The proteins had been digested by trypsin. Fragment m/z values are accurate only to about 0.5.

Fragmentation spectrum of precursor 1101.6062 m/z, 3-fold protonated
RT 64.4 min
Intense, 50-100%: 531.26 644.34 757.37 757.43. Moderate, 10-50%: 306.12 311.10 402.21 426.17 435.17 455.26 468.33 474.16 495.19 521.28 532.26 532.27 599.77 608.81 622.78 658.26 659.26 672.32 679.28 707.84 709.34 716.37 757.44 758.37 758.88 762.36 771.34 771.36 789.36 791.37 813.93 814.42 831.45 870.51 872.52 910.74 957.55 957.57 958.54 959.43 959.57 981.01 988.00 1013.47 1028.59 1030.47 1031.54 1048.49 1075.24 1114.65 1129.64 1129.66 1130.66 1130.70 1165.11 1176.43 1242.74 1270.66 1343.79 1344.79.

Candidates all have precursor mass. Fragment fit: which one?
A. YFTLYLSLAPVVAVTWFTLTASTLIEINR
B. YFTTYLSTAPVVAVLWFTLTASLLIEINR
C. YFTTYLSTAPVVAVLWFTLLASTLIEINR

Candidate B: YFTTYLSTAPVVAVLWFTLTASLLIEINR. Count the b and y ions that match: 5 for A, 16 for B and 13 for C.

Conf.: 99%
Peak annotations: 402.21 is y(3), 531.26 is y(4), 644.34 is y(5), 757.43 is y(6), 870.51 is y(7), 957.57 is y(8), 1028.59 is y(9), 1129.64 is y(10), 1242.74 is y(11), 1343.79 is y(12), 311.10 is b(2), 789.36 is b(6), 1048.49 is b(9), 813.93 is b(15)²⁺, 495.19 is b(4)-H2O, 658.26 is b(5)-H2O, 771.36 is b(6)-H2O, 672.32 is y(12)²⁺ or b(12)²⁺, 981.01 is y(17)²⁺ or b(17)²⁺, 1030.47 is y(18)²⁺ or b(9)-H2O, 532.26 is y(4) 13C, 958.54 is y(8) 13C, 1344.79 is y(12) 13C